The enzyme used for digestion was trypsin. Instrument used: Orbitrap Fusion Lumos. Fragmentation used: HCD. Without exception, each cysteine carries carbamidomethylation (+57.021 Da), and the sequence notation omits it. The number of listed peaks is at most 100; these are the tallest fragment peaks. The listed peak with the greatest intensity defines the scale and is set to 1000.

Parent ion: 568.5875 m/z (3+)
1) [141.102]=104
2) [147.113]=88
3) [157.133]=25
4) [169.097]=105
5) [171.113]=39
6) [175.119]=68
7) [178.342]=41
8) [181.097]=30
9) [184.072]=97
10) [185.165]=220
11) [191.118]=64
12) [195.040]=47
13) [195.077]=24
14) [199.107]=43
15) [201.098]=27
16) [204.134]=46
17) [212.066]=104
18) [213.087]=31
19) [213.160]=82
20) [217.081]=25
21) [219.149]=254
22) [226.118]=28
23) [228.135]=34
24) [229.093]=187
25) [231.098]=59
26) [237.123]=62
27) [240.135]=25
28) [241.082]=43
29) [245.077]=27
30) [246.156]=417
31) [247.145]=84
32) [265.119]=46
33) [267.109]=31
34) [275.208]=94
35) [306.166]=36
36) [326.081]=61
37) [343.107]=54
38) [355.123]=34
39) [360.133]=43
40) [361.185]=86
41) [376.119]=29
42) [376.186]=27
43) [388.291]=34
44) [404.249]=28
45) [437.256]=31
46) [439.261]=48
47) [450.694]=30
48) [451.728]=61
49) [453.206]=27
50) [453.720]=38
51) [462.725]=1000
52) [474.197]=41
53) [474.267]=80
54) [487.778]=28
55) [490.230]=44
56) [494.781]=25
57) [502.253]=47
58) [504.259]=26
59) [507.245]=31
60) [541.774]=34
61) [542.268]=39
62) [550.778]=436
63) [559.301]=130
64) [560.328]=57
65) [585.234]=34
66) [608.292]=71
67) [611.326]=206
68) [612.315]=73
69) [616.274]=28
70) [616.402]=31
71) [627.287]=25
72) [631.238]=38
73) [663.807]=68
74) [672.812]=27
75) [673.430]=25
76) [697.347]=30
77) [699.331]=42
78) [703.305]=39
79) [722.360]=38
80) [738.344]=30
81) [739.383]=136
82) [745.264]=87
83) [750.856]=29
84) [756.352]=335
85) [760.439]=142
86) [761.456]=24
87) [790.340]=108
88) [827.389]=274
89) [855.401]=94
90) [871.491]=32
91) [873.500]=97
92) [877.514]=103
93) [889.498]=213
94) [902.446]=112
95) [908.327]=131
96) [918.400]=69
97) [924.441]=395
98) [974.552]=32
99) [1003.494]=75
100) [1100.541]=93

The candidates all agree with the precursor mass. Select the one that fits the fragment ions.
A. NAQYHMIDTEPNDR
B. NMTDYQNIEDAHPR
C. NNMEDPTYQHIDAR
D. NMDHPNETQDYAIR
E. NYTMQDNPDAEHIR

Option C: NNMEDPTYQHIDAR. Matched b and y ion counts: 1 for A, 1 for B, 18 for C, 1 for D and 1 for E.

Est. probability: 99%
Interpreted peaks: 175.119: y1, 246.156: y2, 361.185: y3, 181.097: y3²⁺, 474.267: y4, 611.326: y5, 306.166: y5²⁺, 739.383: y6, 902.446: y7, 451.728: y7²⁺, 1003.494: y8, 502.253: y8²⁺, 1100.541: y9, 550.778: y9²⁺, 608.292: y10²⁺, 672.812: y11²⁺, 229.093: b2, 360.133: b3, 722.360: y6-NH3, 541.774: y9-H2O²⁺, 542.268: y9-NH3²⁺, 663.807: y11-H2O²⁺, 212.066: b2-NH3, 343.107: b3-NH3, 201.098: a2, 376.119: internal MED, 490.230: internal PTYQ, 627.287: internal PTYQH
Another precursor seems to contribute: VIPAGSSSSFGK, 2+, precursor 568.80. Ions: 147.113: y1, 204.134: y2, 213.160: b2, 699.331: y7, 756.352: y8, 827.389: y9, 924.441: y10